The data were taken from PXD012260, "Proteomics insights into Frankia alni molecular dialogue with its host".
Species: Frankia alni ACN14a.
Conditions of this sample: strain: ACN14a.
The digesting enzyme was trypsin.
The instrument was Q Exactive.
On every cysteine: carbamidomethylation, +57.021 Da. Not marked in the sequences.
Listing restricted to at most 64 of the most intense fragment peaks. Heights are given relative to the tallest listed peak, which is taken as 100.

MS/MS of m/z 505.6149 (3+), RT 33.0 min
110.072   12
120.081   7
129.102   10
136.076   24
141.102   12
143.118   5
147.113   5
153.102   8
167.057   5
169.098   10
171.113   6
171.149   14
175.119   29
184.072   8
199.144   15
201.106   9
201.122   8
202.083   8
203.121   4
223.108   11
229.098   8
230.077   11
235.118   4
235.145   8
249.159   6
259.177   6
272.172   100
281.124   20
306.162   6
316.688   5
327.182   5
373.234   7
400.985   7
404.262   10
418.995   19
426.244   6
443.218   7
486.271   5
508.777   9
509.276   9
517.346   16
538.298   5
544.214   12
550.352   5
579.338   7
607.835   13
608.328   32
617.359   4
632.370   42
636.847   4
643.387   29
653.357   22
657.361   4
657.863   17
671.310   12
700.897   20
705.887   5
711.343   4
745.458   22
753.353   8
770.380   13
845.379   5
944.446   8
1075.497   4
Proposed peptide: NDADRVVIDLTRK (confidence 0.99)
Mods: none; Monoisotopic mass: 1513.8213 Da; Precursor error: +1.1 ppm; Backbone bonds with an ion: 9 of 12; From protein: HTH cro/C1-type domain-containing protein (FRAAL5443, Q0REN2); Species: Frankia alni; Measured neutral mass: 1513.823 Da; Stretches of unproven order: A3-D4, R5-V6, T11-R12
Fragment matches:
y1-H2O	129.102
y1	147.113
a2	202.083
b2	230.077
y4++	259.177
y5++	316.688
y6++	373.234
y3	404.262
int DLTR	486.271
y4	517.346
y9++	550.352
y5	632.370
y11++	643.387
b6	671.310
y12++	700.897
y6	745.458
b7-NH3	753.353
b7	770.380